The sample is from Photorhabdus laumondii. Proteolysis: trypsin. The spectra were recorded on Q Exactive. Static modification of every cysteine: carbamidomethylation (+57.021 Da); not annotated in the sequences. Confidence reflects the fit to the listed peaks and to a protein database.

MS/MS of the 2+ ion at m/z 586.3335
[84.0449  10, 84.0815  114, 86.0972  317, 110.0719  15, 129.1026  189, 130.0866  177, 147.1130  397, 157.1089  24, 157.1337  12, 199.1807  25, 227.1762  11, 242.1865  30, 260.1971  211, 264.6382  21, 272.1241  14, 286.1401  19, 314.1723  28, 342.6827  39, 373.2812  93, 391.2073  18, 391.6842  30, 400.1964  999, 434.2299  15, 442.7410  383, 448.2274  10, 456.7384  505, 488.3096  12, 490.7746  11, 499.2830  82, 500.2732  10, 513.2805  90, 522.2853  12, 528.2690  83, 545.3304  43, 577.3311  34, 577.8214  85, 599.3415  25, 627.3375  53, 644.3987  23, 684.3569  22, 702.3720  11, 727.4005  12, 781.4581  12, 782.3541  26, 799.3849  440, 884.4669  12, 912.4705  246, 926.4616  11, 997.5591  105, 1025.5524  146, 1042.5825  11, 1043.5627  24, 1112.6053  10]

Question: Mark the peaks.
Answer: y1 147.11, y2 260.20, y3 373.28, y4 488.31, y5 545.33, y6 644.40, y7 781.46, b3 391.21, b4 528.27, b5 627.34, b5 2+ 314.17, b6 684.36, b6 2+ 342.68, b7 799.38, b7 2+ 400.20, b8 912.47, b8 2+ 456.74, b9 1025.55, b9 2+ 513.28, y1-H2O 129.10, y1-NH3 130.09, y2-H2O 242.19, b7-NH3 782.35, b7-NH3 2+ 391.68, b8-NH3 2+ 448.23, a4 500.27, a5 599.34, a8 884.47, a9 997.56, prec-H2O 2+ 577.33, prec-NH3 2+ 577.82, int. II-CO 199.18, int. II 227.18, int. VGD 272.12, int. GDI 286.14, immonium K-NH3 84.08, immonium L/I 86.10, immonium H 110.07

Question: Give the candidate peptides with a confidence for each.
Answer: {"RYAHVGDIIK": "very high"}

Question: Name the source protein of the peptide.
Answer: Large ribosomal subunit protein uL14 (rplN, Q7MYG1), residues 31 to 40.

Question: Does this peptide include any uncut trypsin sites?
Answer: The sequence shows 1: after R1.

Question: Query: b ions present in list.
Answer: b3, b4, b5, b6, b7, b8 and b9.

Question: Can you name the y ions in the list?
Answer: y1, y2, y3, y4, y5, y6 and y7.